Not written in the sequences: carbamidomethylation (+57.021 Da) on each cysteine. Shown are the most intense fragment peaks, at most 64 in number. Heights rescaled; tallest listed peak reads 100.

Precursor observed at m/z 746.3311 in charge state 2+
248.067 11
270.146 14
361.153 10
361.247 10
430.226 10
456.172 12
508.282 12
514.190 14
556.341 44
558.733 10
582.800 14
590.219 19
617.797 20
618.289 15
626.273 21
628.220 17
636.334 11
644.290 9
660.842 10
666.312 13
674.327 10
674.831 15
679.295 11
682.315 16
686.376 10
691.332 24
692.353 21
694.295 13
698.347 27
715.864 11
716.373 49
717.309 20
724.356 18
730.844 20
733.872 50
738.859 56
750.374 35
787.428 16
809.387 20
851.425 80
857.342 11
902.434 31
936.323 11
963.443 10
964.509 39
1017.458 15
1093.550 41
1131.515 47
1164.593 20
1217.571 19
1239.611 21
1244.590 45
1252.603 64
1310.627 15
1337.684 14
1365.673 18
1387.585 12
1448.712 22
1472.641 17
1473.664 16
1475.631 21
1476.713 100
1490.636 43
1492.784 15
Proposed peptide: SCINDGECPAIQK
Match confidence: 99%
PTMs: only the fixed ones
Monoisotopic mass: 1490.6494 Da
Precursor mass error: -1.2 ppm
Share of listed intensity explained: 21%
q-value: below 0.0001
From protein: Glycine-rich cell wall structural protein 1-like (LOC113052804, A0A6P6KL76)
Protein positions: 83-95
Neutral mass: 1490.648 Da
Stretches of unproven order: S1-C2, G6-E7, P9-K13
Identified fragments:
248.067 11 b2
270.146 14 ?
361.153 10 b3
361.247 10 ?
430.226 10 ?
456.172 12 ?
508.282 12 ?
514.190 14 ?
556.341 44 y5
558.733 10 ?
582.800 14 ?
590.219 19 b5
617.797 20 ?
618.289 15 ?
626.273 21 ?
628.220 17 ?
636.334 11 ?
644.290 9 ?
660.842 10 ?
666.312 13 ?
674.327 10 ?
674.831 15 ?
679.295 11 ?
682.315 16 ?
686.376 10 ?
691.332 24 ?
692.353 21 ?
694.295 13 y12-NH3++
698.347 27 ?
715.864 11 ?
716.373 49 y6
717.309 20 ?
724.356 18 ?
730.844 20 ?
733.872 50 ?
738.859 56 ?
750.374 35 ?
787.428 16 ?
809.387 20 ?
851.425 80 ?
857.342 11 ?
902.434 31 y8
936.323 11 b8
963.443 10 ?
964.509 39 ?
1017.458 15 y9
1093.550 41 ?
1131.515 47 y10
1164.593 20 ?
1217.571 19 ?
1239.611 21 ?
1244.590 45 y11
1252.603 64 ?
1310.627 15 ?
1337.684 14 ?
1365.673 18 ?
1387.585 12 y12-NH3
1448.712 22 ?
1472.641 17 ?
1473.664 16 ?
1475.631 21 ?
1476.713 100 ?
1490.636 43 ?
1492.784 15 ?

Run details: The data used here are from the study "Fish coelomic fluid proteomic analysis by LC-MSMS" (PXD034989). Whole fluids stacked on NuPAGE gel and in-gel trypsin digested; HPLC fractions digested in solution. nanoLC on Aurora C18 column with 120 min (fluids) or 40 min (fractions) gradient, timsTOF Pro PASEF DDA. The peptides come from proteins digested with trypsin. The measurements were made on timsTOF Pro.